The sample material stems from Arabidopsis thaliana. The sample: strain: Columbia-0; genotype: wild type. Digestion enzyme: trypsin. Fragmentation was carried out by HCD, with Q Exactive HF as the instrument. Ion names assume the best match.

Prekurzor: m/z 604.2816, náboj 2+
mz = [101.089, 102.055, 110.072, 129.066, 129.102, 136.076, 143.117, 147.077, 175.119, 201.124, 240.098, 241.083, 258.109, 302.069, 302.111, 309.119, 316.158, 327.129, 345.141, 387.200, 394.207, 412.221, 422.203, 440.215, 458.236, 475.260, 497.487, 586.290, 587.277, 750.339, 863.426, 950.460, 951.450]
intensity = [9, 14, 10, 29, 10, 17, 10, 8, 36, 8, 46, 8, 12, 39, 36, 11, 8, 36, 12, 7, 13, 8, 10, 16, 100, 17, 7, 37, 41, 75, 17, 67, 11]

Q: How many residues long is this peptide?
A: 10 amino acid residues.

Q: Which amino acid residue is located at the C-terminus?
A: R, arginine.

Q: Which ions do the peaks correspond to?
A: 175.12 -> y1, 458.24 -> y4, 587.28 -> y5, 863.43 -> y7, 950.46 -> y8, 258.11 -> b2, 345.14 -> b3, 240.10 -> b2-H2O, 241.08 -> b2-NH3, 327.13 -> b3-H2O, 440.22 -> b4-H2O, 102.06 -> a1, 201.12 -> internal SI, 136.08 -> Y immonium

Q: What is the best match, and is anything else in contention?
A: {"EQSIYEPGER": "99%"}

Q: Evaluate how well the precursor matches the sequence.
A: m/z calculated: 604.2831. Resulting error: -2.5 ppm.